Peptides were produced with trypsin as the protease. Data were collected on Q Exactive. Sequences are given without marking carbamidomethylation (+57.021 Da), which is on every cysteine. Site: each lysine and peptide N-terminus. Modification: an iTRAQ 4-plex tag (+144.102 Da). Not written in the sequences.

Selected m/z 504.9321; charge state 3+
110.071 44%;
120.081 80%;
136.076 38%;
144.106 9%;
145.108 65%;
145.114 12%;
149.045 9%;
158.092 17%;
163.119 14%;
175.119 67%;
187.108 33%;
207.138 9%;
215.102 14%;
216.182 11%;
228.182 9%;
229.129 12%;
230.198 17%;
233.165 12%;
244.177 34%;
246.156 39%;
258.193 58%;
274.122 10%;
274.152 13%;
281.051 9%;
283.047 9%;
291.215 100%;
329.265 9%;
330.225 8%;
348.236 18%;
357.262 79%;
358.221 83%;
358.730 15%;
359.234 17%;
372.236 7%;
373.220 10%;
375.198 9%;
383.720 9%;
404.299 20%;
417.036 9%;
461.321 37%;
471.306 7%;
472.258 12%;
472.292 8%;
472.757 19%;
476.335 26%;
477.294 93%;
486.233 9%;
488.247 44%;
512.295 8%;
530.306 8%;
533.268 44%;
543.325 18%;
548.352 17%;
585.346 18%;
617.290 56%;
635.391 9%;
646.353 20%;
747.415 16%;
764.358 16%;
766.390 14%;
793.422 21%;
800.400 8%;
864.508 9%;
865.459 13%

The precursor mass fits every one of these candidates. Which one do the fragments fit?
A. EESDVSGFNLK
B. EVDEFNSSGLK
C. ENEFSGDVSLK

Answer: B

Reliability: 0.99
Peak identities: 120.081 -> immonium F | 145.108 -> whole tag | 246.156 -> a1 | 274.152 -> b1 | 291.215 -> y1 | 373.220 -> b2 | 404.299 -> y2 | 461.321 -> y3 | 488.247 -> b3 | 548.352 -> y4 | 617.290 -> b4 | 635.391 -> y5 | 764.358 -> b5